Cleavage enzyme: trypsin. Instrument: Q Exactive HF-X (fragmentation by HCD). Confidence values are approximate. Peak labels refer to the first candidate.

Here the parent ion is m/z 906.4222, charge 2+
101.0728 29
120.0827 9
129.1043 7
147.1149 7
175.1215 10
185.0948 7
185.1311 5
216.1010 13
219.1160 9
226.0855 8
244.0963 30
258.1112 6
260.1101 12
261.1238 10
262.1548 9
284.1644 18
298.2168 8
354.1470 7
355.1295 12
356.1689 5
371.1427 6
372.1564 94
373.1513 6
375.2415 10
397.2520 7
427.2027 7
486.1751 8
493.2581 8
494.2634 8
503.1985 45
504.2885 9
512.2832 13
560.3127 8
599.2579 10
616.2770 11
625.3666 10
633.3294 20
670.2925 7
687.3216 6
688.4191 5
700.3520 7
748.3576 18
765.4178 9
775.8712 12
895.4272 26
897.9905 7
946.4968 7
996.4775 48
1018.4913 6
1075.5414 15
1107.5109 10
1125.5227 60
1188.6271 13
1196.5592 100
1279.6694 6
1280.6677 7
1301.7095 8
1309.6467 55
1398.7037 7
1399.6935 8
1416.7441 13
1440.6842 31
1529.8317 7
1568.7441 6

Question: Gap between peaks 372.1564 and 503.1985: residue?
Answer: The match is methionine (M): gap 131.0421, residue mass 131.0405.

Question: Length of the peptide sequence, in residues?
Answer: The peptide is 15 residues long.

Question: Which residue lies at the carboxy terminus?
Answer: R, that is, arginine.

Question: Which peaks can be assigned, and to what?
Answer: 175.1215 y1, 262.1548 y2, 375.2415 y3, 504.2885 y4, 633.3294 y5, 748.3576 y6, 895.4272 y7, 996.4775 y8, 1125.5227 y9, 1196.5592 y10, 1309.6467 y11, 1440.6842 y12, 1568.7441 y13, 244.0963 b2, 372.1564 b3, 503.1985 b4, 687.3216 b6, 1107.5109 y9-H2O, 775.8712 y13-H2O(2+), 226.0855 b2-H2O, 354.1470 b3-H2O, 355.1295 b3-NH3, 486.1751 b4-NH3, 599.2579 b5-NH3, 670.2925 b6-NH3, 216.1010 a2, 185.1311 internal LA, 258.1112 internal EQ, 260.1101 internal QM, 101.0728 immonium Q, 120.0827 immonium F

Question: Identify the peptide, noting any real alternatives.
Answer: NEQMLAETFDEELSR
Probability: 99%
Alternative assignments: -

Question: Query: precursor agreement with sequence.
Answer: The calculated m/z equals 906.4094; accordingly, the error equals +14.1 ppm.

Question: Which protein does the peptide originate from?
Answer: Octanoyl-[GcvH]:protein N-octanoyltransferase (lipL, A0AAW8RB40, Carnobacterium divergens), residues 274 to 288.

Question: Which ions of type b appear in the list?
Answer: b2, b3, b4 and b6.